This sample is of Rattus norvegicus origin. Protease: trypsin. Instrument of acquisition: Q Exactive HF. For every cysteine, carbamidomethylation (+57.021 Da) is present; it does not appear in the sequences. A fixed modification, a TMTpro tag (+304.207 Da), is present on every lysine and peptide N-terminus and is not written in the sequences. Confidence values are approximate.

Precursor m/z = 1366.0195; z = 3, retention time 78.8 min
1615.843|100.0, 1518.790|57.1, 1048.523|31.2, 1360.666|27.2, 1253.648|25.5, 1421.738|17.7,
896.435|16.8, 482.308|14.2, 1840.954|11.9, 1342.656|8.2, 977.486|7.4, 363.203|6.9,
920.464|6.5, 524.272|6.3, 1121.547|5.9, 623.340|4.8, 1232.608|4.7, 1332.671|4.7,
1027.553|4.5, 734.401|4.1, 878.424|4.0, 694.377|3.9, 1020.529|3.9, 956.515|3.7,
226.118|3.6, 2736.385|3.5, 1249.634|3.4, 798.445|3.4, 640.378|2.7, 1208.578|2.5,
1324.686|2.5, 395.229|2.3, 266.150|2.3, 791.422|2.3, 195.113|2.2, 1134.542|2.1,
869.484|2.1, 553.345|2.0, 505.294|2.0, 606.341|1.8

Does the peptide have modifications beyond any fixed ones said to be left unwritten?
No, there is none to report.

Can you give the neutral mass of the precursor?
That works out to 4095.037 Da: (m/z − 1.00728) × 3.

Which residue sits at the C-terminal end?
Arginine (R)

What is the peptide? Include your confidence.
AETGAGEGAPSQPPTVEVASDPQPPPAPEASASASAPPLR (almost certain)

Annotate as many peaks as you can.
- y17, 1615.843
- y16, 1518.790
- b9, 1048.523
- b12, 1360.666
- y13, 1253.648
- y15, 1421.738
- y4, 482.308
- y19, 1840.954
- b12-H2O, 1342.656
- b8, 977.486
- internal PPPA, 363.203
- b7, 920.464
- internal PPTVE, 524.272
- internal PPTVEV, 623.340
- b11, 1232.608
- a12, 1332.671
- y11, 1027.553
- b5, 734.401
- a9, 1020.529
- y10, 956.515
- internal QP, 226.118
- y28, 2736.385
- y8, 798.445
- y6, 640.378
- y14, 1324.686
- internal PPTV, 395.229
- internal PPA, 266.150
- b6, 791.422
- internal PP, 195.113
- y9, 869.484
- y5, 553.345
- b2, 505.294
- b3, 606.341